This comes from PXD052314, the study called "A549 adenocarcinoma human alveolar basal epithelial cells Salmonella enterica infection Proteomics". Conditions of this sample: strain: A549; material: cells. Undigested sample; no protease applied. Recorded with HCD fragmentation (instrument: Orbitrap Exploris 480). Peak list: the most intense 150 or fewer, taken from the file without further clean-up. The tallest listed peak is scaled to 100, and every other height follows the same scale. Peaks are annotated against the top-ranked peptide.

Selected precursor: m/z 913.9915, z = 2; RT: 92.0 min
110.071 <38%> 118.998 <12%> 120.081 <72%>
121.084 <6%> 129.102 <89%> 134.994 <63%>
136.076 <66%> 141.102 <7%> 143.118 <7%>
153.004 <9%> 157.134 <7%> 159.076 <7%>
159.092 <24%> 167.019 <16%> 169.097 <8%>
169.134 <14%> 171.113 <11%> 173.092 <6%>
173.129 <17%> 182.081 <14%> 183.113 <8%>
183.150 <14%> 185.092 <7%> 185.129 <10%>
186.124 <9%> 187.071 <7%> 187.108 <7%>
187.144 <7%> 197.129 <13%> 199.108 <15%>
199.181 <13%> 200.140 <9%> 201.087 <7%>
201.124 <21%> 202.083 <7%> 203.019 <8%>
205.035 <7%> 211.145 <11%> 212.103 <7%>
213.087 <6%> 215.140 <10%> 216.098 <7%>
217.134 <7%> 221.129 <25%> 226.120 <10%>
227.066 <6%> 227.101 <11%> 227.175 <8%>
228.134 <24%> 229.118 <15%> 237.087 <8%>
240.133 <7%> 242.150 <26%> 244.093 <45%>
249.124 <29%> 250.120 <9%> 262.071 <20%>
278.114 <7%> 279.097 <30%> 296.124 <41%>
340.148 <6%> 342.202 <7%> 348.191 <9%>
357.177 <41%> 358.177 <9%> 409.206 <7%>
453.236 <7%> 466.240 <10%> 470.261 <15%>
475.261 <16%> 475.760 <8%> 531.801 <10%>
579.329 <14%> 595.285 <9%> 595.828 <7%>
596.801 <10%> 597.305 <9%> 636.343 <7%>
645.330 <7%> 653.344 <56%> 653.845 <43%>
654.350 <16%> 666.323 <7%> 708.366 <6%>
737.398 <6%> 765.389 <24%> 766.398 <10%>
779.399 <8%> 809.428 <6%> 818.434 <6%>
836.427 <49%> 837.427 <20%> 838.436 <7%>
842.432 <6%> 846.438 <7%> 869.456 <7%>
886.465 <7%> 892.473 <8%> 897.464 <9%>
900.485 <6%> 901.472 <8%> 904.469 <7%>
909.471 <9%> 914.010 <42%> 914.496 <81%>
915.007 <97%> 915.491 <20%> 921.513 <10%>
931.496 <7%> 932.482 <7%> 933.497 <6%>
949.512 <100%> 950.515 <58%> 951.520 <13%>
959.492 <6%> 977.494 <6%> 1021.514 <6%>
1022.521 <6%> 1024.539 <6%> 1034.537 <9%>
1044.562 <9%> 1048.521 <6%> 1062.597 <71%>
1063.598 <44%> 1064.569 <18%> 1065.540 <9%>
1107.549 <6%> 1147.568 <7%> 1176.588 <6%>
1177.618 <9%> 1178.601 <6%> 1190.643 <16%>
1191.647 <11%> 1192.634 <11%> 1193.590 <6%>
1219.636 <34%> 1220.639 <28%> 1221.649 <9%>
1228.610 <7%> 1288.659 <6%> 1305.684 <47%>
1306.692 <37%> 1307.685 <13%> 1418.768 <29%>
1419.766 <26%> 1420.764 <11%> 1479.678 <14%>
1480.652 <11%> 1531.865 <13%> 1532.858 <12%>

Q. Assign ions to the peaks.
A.
182.08: y1 +Y
296.12: y2 +N
409.21: y3 +I
242.15: b2 +IQ
466.24: b4 +SH
579.33: b5 +L
636.34: b6 +G
765.39: b7 +E
836.43: b8 +A
949.51: b9 +L
475.26: b9^2
1062.60: b10 +I
531.80: b10^2
1190.64: b11 +Q
595.83: b11^2
1305.68: b12 +D
653.34: b12^2
1418.77: b13 +L
1531.87: b14 +I
278.11: y2-18
279.10: y2-17
1044.56: y9-18
931.50: b9-18
932.48: b9-17
1288.66: b12-17
737.40: a7
921.51: a9
342.20: DLI internal
357.18: IQD internal
470.26: LIQD internal
110.07: H immonium
136.08: Y immonium
358.18: IQD internal iso1
475.76: b9^2 iso1
653.85: b12^2 iso1
654.35: b12^2 iso2
766.40: b7 iso1
837.43: b8 iso1
838.44: b8 iso2
950.52: b9 iso1
951.52: b9 iso2
1063.60: b10 iso1
1191.65: b11 iso1
1306.69: b12 iso1
1307.69: b12 iso2
1419.77: b13 iso1
1420.76: b13 iso2
1532.86: b14 iso1

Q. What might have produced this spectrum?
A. IQSHLGEALIQDLINY
Match probability: 90%